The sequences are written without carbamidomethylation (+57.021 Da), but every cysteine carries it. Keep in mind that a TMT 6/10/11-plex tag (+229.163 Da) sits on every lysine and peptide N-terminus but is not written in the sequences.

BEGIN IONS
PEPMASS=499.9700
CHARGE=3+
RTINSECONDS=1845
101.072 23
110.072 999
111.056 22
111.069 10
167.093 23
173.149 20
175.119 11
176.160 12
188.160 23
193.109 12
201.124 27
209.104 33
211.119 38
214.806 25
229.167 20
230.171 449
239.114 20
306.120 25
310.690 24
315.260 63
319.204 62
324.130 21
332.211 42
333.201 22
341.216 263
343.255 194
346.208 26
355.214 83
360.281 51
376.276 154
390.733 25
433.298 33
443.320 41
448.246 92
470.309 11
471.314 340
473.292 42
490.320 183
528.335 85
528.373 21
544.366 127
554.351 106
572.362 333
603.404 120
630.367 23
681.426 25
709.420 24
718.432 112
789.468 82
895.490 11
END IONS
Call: LQTHADLNK, 90%
Mods: only the fixed ones | Molecular formula: C60[13C]8H114N16[15N]2O19 | Theoretical neutral mass: 1496.8717 Da | Mass error: +11.0 ppm | Matched intensity: 81% | Cleavages seen: 8 of 8 | From protein: Spectrin beta chain, erythrocytic (Sptb, P15508) | Organism: Mus musculus | Measured neutral mass: 1496.888 Da
Ions assigned:
  376.276 y(1)
  490.320 y(2)
  603.404 y(3)
  718.432 y(4)
  789.468 y(5)
  343.255 b(1)
  471.314 b(2)
  572.362 b(3)
  709.420 b(4)
  355.214 b(4)^2
  390.733 b(5)^2
  895.490 b(6)
  448.246 b(6)^2
  473.292 y(2)-NH3
  554.351 b(3)-H2O
  346.208 b(4)-H2O^2
  315.260 a(1)
  443.320 a(2)
  544.366 a(3)
  681.426 a(4)
  209.104 internal HA
  211.119 internal TH-CO
  239.114 internal TH
  324.130 internal HAD
  101.072 immonium Q
  110.072 immonium H
  230.171 intact tag

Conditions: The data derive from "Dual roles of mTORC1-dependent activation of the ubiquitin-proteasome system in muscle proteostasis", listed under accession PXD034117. The specimen is from Mus musculus. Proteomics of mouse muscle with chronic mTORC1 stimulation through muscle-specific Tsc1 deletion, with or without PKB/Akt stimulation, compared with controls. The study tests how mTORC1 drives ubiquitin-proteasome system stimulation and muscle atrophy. Protease used: trypsin. Run on Q Exactive HF.